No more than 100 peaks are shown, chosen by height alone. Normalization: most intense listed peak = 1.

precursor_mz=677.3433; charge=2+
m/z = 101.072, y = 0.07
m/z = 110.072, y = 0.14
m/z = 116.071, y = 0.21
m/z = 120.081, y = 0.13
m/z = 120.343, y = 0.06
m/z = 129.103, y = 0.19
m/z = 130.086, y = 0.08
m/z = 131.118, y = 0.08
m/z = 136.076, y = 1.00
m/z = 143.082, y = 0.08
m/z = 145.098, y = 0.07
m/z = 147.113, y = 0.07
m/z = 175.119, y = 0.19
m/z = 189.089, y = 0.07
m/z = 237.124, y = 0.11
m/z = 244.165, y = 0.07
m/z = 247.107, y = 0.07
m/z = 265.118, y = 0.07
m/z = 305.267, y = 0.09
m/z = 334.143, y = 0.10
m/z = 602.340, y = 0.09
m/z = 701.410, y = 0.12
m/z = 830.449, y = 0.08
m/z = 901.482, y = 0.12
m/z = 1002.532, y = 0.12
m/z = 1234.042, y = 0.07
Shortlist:
1. STYTAEVLWQR	99%
Mods: none | Mass error: -0.3 ppm | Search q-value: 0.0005 | Protein's organism: Cupriavidus necator | Neutral mass: 1352.672 Da
Identified fragments: 101.072 is immonium Q; 136.076 is immonium Y; 175.119 is y(1); 189.089 is b(2); 237.124 is int TY-CO; 247.107 is int TY-H2O; 265.118 is int TY; 334.143 is b(3)-H2O; 602.340 is y(4); 701.410 is y(5); 830.449 is y(6); 901.482 is y(7); 1002.532 is y(8)

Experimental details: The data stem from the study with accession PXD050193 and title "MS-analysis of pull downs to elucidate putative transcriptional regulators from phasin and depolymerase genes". The sample was obtained from Cupriavidus necator H16. Sample conditions: strain: Re2058/pCB113 (derived from H16); material: promoter pull-down eluate from crude protein extract; medium: mineral salts medium with canola oil and urea; treatment: promoter DNA pull-down. Proteolysis: trypsin. The instrument in this experiment was Q Exactive HF. The software merged each recognised isotope cluster into one peak at charge 1.